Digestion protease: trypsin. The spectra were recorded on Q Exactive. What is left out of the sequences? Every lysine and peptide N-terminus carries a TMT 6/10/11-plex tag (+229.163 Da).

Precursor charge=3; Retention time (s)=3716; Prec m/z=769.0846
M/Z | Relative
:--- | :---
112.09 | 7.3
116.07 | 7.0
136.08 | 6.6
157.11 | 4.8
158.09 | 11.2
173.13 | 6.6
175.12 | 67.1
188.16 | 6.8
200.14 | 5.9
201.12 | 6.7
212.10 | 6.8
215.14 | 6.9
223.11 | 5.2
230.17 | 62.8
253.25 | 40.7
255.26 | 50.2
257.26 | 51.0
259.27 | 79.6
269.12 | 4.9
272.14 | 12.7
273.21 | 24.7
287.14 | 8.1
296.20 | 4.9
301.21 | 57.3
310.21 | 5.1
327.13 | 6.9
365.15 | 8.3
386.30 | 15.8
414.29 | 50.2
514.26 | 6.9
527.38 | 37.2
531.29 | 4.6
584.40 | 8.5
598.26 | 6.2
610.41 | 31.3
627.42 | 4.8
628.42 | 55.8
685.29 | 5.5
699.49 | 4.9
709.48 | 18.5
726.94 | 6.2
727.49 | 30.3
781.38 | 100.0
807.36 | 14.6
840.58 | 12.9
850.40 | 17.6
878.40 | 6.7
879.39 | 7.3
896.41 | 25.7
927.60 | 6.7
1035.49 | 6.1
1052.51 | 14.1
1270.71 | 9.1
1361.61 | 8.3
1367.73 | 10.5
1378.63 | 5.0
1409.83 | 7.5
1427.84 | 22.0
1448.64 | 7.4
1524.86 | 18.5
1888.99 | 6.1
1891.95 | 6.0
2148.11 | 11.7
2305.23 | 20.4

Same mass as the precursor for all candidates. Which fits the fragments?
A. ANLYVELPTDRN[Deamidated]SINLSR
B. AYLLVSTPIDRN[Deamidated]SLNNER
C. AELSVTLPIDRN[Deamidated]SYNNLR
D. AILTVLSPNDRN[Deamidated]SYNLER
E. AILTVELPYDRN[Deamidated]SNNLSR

D - AILTVLSPNDRN[Deamidated]SYNLER. b and y ions matched: 2 for A, 2 for B, 2 for C, 17 for D and 7 for E.

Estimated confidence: near certain
Peaks accounted for: 112.09: Imm-R-NH3, 136.08: Imm-Y, 157.11: y1-H2O, 158.09: y1-NH3, 173.13: int TV-CO, 175.12: y1, 201.12: int TV, 212.10: int PN, 215.14: int LT, 230.17: cleaved tag, 272.14: int DR, 273.21: a1, 287.14: y2-NH3, 301.21: b1, 327.13: int PND, 365.15: int SYN, 386.30: a2, 414.29: b2, 514.26: y4-NH3, 527.38: b3, 531.29: y4, 598.26: int PNDRN[Deamidated], 610.41: b4-H2O, 628.42: b4, 685.29: int PNDRN[Deamidated]S, 699.49: a5, 709.48: b5-H2O, 727.49: b5, 781.38: y6, 840.58: b6, 878.40: y7-H2O, 879.39: y7-NH3, 896.41: y7, 927.60: b7, 1035.49: y8-NH3, 1052.51: y8, 1361.61: y11-NH3, 1378.63: y11, 1409.83: b11, 1448.64: y12-NH3, 1524.86: b12, 1888.99: b15, 1891.95: y16, 2305.23: p